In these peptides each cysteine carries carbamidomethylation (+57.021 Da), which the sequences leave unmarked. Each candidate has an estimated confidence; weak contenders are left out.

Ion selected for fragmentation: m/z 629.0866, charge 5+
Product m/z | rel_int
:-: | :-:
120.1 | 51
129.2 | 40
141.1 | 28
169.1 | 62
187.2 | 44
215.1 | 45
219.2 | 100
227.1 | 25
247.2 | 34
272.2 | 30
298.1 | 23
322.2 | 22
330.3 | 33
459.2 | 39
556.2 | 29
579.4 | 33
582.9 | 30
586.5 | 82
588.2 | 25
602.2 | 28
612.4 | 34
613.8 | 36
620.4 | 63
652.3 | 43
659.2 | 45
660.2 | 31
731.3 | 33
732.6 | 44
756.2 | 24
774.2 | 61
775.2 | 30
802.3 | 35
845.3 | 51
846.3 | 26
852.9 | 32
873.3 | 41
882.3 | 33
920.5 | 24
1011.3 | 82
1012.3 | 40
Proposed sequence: VDPAEEKPQWKEPESSTDNEADAEHFR, 0.90
PTMs: none; Theoretical neutral mass: 3140.3959 Da; Explained intensity: 36%; Protein: Nucleosome assembly protein NAP-1 (Nap1, Q24150); Protein positions: 104-130; Taxon: Drosophila melanogaster; Order taken from the database: V1-D2, P3-A4, E5-E12, P13-T17, D18-E20, F26-R27
Interpreted peaks: 322.2 = y2 | 459.2 = y3 | 588.2 = y4 | 659.2 = y5 | 330.3 = y5++ | 774.2 = y6 | 845.3 = y7 | 602.2 = y10++ | 852.9 = y15++ | 920.5 = y23+++ | 215.1 = b2 | 756.2 = y6-H2O | 187.2 = a2 | 120.1 = immonium F | 775.2 = y6 13C | 846.3 = y7 13C

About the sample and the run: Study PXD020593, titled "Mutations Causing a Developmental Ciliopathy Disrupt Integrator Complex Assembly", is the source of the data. Organisms in this study: Drosophila melanogaster and Homo sapiens. The sample: strain: S2. Cleavage enzyme: trypsin. Which instrument? Orbitrap Fusion. Fragment tolerance: 0.5 m/z.